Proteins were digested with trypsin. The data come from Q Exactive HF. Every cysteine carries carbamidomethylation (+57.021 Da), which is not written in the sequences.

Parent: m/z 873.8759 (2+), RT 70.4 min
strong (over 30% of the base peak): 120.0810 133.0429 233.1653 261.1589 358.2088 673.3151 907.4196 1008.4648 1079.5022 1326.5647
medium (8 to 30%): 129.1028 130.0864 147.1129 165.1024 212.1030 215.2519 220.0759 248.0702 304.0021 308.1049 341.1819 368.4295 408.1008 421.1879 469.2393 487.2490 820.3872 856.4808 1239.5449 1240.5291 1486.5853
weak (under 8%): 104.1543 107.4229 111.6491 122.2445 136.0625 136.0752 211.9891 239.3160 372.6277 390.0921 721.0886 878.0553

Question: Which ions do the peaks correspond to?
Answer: {"y3": 358.2088, "a2": 233.1653, "imm. C(cam)": 133.0429, "y9": 1008.4648, "b2": 261.1589, "imm. F": 120.0810, "y10": 1079.5022, "y12": 1326.5647, "y8": 907.4196, "y6": 673.3151, "y11": 1239.5449, "y7": 820.3872, "y4-H2O": 469.2393, "y1-H2O": 129.1028, "y4": 487.2490, "b3": 421.1879, "b13": 1486.5853, "internal PN": 212.1030, "internal CSC": 408.1008, "y1": 147.1129, "internal CS": 248.0702, "internal CS-CO": 220.0759, "internal FC": 308.1049, "y1-NH3": 130.0864, "y3-NH3": 341.1819, "internal CSC-H2O": 390.0921}

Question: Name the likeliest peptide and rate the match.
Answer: IFCSCATSFGEEPNK, 0.99